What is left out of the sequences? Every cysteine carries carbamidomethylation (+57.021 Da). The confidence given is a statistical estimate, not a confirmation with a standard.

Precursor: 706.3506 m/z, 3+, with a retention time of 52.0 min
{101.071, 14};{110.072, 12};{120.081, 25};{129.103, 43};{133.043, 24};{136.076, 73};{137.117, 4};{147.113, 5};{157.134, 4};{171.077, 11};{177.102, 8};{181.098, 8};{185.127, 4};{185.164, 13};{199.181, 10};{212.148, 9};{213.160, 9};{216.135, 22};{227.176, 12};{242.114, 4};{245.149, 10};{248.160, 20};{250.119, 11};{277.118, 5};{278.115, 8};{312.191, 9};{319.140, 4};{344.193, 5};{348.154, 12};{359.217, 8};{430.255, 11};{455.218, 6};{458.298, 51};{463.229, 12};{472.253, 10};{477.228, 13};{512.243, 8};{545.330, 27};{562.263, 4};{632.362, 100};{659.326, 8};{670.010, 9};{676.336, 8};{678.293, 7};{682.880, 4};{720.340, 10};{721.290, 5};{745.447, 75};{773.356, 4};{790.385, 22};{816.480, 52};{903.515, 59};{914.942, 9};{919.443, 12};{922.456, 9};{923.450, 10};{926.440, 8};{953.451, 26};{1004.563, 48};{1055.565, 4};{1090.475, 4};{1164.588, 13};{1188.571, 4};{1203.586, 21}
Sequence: SKQQGFNYCTSAISSPLTK
Conf.: very strong, 99%
Modified residues: only the fixed ones | Molecular formula: C91H145N25O31S | Monoisotopic mass: 2116.0259 Da | Bond coverage: 15 of 18 | Species: Homo sapiens
Fragment annotation:
mz,ion
632.362,y6
745.447,y7
136.076,Y immonium
903.515,y9
816.480,y8
458.298,y4
1004.563,y10
129.103,y1-H2O
545.330,y5
953.451,b8
120.081,F immonium
133.043,C(cam) immonium
216.135,b2
790.385,b7
248.160,y2
101.071,Q immonium
1164.588,y11
477.228,b8^2+
250.119,int NY-CO
472.253,b4
312.191,int PLT
278.115,int NY
676.336,b6
926.440,b17-H2O^2+
512.243,b5-NH3
678.293,b12-NH3^2+
344.193,b3
147.113,y1
157.134,int AI-CO
185.127,int AI
773.356,b7-NH3
319.140,int GFN

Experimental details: Sample: Homo sapiens. The sample: extract: whole proteome; method: triplex SILAC (light/medium/heavy), basic reversed-phase fractionation, Q Exactive; silac mix: light DMSO, medium lenalidomide 1 uM, heavy lenalidomide 10 uM; fraction: 10. The protein sample was treated with trypsin for digestion. Method used for fragmentation: HCD.